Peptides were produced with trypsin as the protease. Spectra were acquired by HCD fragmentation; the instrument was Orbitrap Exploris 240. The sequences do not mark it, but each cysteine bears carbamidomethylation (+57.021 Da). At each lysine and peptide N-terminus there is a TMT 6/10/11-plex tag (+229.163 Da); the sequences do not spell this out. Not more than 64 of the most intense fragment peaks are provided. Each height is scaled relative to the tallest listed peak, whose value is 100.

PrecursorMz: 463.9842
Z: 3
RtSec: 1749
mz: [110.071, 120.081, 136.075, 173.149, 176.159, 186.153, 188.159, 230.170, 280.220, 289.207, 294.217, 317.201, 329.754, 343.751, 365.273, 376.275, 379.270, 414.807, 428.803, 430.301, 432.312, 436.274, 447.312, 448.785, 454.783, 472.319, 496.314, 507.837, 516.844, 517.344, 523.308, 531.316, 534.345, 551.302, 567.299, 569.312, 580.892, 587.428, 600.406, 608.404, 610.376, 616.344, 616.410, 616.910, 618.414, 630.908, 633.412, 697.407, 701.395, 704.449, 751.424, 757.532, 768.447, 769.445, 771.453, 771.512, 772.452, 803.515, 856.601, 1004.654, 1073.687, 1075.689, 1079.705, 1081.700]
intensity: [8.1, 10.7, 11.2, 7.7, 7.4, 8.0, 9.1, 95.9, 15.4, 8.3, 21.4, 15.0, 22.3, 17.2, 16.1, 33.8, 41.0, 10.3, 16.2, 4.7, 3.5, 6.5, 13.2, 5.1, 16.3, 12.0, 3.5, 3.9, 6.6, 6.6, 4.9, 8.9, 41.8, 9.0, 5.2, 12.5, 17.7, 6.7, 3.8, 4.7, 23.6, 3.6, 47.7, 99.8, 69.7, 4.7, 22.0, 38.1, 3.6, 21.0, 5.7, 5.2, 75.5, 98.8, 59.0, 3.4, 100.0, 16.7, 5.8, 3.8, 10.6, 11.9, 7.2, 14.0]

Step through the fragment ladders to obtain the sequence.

Precursor m/z 463.9842, charge 3+, neutral mass 1388.931 Da.

y series, reading in from the C-terminus, initial value water plus a proton (19.018):
y1 376.275: +357.257 = K(+229.16)
y2 447.312: +71.037 = A
y3 534.345: +87.033 = S
y4 633.412: +99.067 = V
y5 704.449: +71.037 = A
y6 803.515: +99.066 = V
Last y ion to whole peptide (MH+): 586.42 = K(+229.16) with the terminal +229.16

b ions read from the N-terminal end; the starting point is a proton (1.007):
b1 587.428: +586.421 = K(+229.16) with the terminal +229.16
b3 757.532: +170.104 = maybe A + V, or G + L/I; order not shown
b4 856.601: +99.069 = V
End of the b ladder to MH+ - H2O: 515.33 = an unresolved gap

For the matched peptide, KVAVSAK, the calculated mass is 1388.932 Da.

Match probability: 0.99
Matched peaks:
- intact tag, 230.170
- y3, 534.345
- b3²⁺, 379.270
- y1, 376.275
- y4, 633.412
- b1²⁺, 294.217
- y5, 704.449
- b2²⁺, 343.751
- y6, 803.515
- b4²⁺, 428.803
- y2, 447.312
- b5²⁺, 472.319
- b1, 587.428
- b4, 856.601
- b3, 757.532
- b6²⁺, 507.837